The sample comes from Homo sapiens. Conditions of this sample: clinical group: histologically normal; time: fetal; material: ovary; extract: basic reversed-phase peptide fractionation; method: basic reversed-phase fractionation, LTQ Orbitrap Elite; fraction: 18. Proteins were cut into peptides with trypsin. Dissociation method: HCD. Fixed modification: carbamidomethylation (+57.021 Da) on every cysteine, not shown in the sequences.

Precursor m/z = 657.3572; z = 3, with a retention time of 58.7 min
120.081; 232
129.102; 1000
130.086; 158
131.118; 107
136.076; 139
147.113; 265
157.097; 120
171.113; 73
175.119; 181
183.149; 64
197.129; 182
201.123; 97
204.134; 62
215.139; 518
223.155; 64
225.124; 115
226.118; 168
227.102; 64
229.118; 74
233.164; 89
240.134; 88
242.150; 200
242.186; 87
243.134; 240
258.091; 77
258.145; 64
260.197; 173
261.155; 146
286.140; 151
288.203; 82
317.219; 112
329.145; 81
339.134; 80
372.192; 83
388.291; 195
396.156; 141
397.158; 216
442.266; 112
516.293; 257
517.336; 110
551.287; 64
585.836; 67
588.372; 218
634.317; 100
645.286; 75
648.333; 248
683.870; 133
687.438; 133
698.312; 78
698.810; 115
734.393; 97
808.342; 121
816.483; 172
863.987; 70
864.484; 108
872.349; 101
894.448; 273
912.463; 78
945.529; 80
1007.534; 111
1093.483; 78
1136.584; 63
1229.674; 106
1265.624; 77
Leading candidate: ELFLTHGNLEEVAEKLK 99%
Calculated monoisotopic mass: 1969.0520 Da
Intensity explained: 57%
Interpreted peaks:
ion	m/z
y1	147.11
y2	260.20
y3	388.29
y4	517.34
y5	588.37
y6	687.44
y7	816.48
y8	945.53
y11	1229.67
y12++	683.87
y13++	734.39
b2	243.13
b8	912.46
y1-H2O	129.10
y1-NH3	130.09
y2-H2O	242.19
b2-H2O	225.12
b3-H2O	372.19
b8-H2O	894.45
b9-H2O	1007.53
b10-H2O	1136.58
b11-H2O	1265.62
a2	215.14
internal-VA	171.11
internal-EV-CO	201.12
internal-EV	229.12
internal-EK-H2O	240.13
internal-EK	258.15
internal-AEKL	442.27
imm. F	120.08